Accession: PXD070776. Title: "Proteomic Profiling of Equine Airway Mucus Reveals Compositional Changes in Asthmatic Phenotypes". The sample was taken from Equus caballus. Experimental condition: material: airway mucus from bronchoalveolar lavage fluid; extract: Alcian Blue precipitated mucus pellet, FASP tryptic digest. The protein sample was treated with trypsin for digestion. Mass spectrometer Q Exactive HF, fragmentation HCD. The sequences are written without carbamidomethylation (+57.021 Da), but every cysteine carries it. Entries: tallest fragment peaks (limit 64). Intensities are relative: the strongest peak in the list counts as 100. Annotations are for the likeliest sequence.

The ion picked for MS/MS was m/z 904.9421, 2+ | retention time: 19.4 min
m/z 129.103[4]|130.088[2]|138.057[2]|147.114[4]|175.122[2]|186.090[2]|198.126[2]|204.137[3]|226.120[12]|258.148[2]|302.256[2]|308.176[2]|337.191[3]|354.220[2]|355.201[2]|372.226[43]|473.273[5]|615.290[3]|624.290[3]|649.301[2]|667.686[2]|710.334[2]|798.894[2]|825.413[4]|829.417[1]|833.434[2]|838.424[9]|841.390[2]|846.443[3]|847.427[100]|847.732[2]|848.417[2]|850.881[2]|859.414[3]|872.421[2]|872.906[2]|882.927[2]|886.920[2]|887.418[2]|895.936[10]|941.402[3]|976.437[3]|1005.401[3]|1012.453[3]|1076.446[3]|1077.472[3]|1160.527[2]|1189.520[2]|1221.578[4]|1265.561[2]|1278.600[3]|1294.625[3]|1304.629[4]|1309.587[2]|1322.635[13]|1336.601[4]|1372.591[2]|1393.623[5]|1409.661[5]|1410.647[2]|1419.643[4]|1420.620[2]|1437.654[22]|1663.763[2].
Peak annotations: 147.114 -> y1, 372.226 -> y3, 473.273 -> y4, 833.434 -> y8, 798.894 -> y14++, 847.427 -> y15++, 976.437 -> b8, 1077.472 -> b9, 1265.561 -> b11, 1336.601 -> b12, 1437.654 -> b13, 129.103 -> y1-H2O, 130.088 -> y1-NH3, 258.148 -> y2-NH3, 355.201 -> y3-NH3, 838.424 -> y15-H2O++, 624.290 -> b11-H2O++, 1419.643 -> b13-H2O, 1420.620 -> b13-NH3, 710.334 -> b13-H2O++, 1409.661 -> a13, 895.936 -> precursor-H2O++, 226.120 -> PQ internal
Peptide call: DPSYREEVTSTATPQK (99%)
Modifications: none
Formula: C76H121N21O30
Matched intensity: 69%
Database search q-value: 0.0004
Observed mass: 1807.870 Da
Order not shown by the fragments: S3-V8, S10-T11, P14-Q15